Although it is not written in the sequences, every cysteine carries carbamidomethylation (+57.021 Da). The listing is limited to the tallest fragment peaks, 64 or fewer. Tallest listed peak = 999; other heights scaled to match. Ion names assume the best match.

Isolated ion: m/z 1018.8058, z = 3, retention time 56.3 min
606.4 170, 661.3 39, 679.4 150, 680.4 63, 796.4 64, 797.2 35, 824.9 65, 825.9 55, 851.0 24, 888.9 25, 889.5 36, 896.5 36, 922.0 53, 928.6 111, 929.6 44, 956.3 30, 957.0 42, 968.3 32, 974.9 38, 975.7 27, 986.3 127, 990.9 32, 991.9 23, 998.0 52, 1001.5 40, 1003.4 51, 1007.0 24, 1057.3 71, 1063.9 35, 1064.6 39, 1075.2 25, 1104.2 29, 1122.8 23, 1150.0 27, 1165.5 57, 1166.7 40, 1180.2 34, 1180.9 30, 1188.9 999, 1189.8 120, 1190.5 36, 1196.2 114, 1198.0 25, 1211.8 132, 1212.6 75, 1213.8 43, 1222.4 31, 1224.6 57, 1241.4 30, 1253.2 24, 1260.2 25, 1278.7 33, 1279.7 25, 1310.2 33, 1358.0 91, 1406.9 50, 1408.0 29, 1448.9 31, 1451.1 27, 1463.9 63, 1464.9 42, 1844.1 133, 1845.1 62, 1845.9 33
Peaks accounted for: 606.4 y13^2 | 679.4 b8 | 680.4 b8 M+1 | 928.6 y10 | 929.6 y10 M+1 | 1188.9 y25^2 | 1211.8 y13 | 1278.7 b14 | 1279.7 b14 M+1 | 1358.0 y29^2 | 1406.9 b15 | 1408.0 b15 M+1 | 1463.9 b16 | 1464.9 b16 M+1 | 1844.1 b20 | 1845.1 b20 M+1
Possible identities:
1. GLP(ox)GPP(ox)GAP(ox)GPQGFQGPPGEPGEPGGSGPM(ox)GPR (confidence 35%)
Measured neutral mass: 3053.396 Da

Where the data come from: Sample source (organism): Mus musculus. Experimental condition: strain: C57BL/6J; material: soleus muscle; treatment: hypergravity. The digest was prepared with trypsin. Acquisition instrument: LTQ Orbitrap Elite. Fragment masses are of low resolution, good to about 0.5 m/z.